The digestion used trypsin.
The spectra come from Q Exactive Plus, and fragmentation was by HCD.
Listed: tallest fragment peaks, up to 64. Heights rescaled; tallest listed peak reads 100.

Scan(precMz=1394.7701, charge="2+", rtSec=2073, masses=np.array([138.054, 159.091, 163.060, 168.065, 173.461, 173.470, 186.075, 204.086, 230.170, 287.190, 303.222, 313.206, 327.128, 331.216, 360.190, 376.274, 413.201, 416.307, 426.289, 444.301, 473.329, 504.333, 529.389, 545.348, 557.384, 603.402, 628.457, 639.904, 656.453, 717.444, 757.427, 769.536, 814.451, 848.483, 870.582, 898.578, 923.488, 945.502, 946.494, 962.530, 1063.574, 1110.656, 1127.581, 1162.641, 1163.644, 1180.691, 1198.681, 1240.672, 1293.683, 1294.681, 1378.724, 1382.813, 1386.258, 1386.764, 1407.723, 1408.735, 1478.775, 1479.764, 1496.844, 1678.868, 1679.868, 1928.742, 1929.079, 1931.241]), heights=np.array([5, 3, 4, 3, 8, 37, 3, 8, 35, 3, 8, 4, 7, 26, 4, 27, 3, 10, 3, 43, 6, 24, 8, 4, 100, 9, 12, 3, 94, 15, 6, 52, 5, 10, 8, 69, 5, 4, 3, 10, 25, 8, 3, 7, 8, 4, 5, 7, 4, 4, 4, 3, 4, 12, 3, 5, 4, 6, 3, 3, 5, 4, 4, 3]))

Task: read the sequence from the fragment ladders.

From precursor m/z 1394.7701 and charge 2+, the neutral mass comes to 2787.526 Da.

For the y series, read from the C-terminus and start from water plus a proton (19.018):
y1 376.274: +357.256 = K(+229.16)
y2 504.333: +128.059 = Q
y3 603.402: +99.069 = V
y4 717.444: +114.042 = N
y5 848.483: +131.039 = M
y6 962.530: +114.047 = N
y7 1063.574: +101.044 = T
y8 1162.641: +99.067 = V
y9 1293.683: +131.042 = M
y10 1407.723: +114.040 = N
y? 1678.868: +271.145 = possibly D + R (order not shown)
Remaining mass between the last y ion and MH+: 1109.66 = a gap, left open

The b ladder begins at 1.007 (a proton) and is read from the N-terminus:
b1 331.216: +330.209 = T with the terminal +229.16
b2 444.301: +113.085 = L/I
b3 557.384: +113.083 = L/I
b4 656.453: +99.069 = V
b5 769.536: +113.083 = L/I
b6 898.578: +129.042 = E
b8 1110.656: +212.078 = possibly D + P (order not shown)

Result: (tmt)-TLLVLE[212.078 Da][271.145 Da]NMVTNMNVQK(tmt), incomplete where a mass is shown. Each L may be isoleucine.

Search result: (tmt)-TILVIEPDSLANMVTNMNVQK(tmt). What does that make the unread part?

212.078 = PD (calculated 212.080)
271.145 = SLA (calculated 271.153)
The whole peptide comes to 2787.528 Da, against 2787.526 measured.

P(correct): 99%
Marked peaks:
* 230.170 = tag ion
* 303.222 = a1
* 331.216 = b1
* 376.274 = y1
* 413.201 = PDSL internal
* 416.307 = a2
* 426.289 = b2-H2O
* 444.301 = b2
* 504.333 = y2
* 529.389 = a3
* 557.384 = b3
* 603.402 = y3
* 628.457 = a4
* 656.453 = b4
* 717.444 = y4
* 769.536 = b5
* 848.483 = y5
* 870.582 = a6
* 898.578 = b6
* 945.502 = y6-NH3
* 962.530 = y6
* 1063.574 = y7
* 1110.656 = b8
* 1162.641 = y8
* 1163.644 = y8 M+1
* 1293.683 = y9
* 1294.681 = y9 M+1
* 1386.258 = precursor-NH3++
* 1386.764 = precursor-NH3++ M+1
* 1407.723 = y10
* 1408.735 = y10 M+1
* 1678.868 = y13
* 1679.868 = y13 M+1